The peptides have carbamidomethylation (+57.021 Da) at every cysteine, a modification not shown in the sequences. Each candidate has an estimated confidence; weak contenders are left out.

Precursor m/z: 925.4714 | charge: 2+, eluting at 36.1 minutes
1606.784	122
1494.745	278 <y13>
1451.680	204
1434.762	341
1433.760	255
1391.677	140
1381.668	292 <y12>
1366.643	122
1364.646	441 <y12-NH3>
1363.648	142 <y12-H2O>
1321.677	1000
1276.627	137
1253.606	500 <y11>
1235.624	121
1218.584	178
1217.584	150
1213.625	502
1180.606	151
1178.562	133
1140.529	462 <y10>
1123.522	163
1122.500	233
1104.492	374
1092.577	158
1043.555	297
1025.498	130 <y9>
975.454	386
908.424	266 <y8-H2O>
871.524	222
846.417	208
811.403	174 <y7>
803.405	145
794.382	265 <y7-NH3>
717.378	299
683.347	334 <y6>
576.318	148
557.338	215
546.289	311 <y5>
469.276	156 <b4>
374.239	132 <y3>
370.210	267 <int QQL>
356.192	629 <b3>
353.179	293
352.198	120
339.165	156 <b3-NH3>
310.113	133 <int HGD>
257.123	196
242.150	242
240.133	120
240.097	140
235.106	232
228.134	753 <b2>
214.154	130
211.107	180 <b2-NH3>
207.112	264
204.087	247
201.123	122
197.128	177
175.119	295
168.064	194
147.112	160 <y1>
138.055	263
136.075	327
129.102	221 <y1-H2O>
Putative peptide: VQQLQIS[Formyl]VDQHGDNLK - 90%
Mods: formylation on S7 | Monoisotopic mass: 1848.9330 Da | Precursor mass error: -2.6 ppm | Protein match: Keratin, type II cytoskeletal 4 (KRT4, P19013) | Position in protein: 334-349 | Organism: Homo sapiens

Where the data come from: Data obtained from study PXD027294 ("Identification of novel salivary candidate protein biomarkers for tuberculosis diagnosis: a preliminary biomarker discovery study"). Taxonomy: Homo sapiens. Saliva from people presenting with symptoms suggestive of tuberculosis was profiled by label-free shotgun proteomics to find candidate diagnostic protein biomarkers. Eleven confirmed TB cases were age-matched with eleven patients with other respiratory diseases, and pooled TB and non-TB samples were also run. The sample: material: saliva. The protease here was trypsin. The peptide ions were fragmented by HCD; the mass spectrometer was Q Exactive.